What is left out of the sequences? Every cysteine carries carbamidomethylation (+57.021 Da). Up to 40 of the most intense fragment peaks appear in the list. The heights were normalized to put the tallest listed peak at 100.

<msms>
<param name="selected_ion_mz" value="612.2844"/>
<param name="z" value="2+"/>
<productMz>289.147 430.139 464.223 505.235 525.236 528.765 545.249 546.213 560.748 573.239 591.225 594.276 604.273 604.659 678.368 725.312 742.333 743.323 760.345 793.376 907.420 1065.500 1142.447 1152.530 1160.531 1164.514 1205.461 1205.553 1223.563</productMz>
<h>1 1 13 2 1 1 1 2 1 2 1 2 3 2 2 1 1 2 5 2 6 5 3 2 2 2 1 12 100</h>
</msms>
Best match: ASGTNDK[+86.0368]PGGPH
ID confidence: fairly confident
Alternative assignments: none in contention
Mods: hydroxyisobutyrylation on K7
Chemical formula: C50H78N16O20
Monoisotopic mass: 1222.5578 Da
Error: -2.9 ppm
Intensity explained: 79%
Bonds covered: 6 of 11
Protein match: Delta-1-pyrroline-5-carboxylate dehydrogenase, mitochondrial (Aldh4a1, Q8CHT0)
Location: 524-535
Order taken from the database: G3-T4, P8-H12
Peak labels: 1223.563 (prec), 464.223 (y5), 907.420 (y8), 760.345 (b7), 1065.500 (y10), 678.368 (y6), 1152.530 (y11), 743.323 (b7-NH3), 793.376 (y7), 546.213 (b6), 742.333 (b7-H2O)

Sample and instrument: organism=Mus musculus. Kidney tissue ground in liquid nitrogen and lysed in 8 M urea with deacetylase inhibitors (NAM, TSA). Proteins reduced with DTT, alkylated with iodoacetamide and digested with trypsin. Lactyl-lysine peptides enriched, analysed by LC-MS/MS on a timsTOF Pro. Experimental condition: material: kidney. The proteins had been digested by trypsin. Acquisition was done on timsTOF Pro. Fragment peaks have been charge-reduced to 1+ wherever their charge could be determined.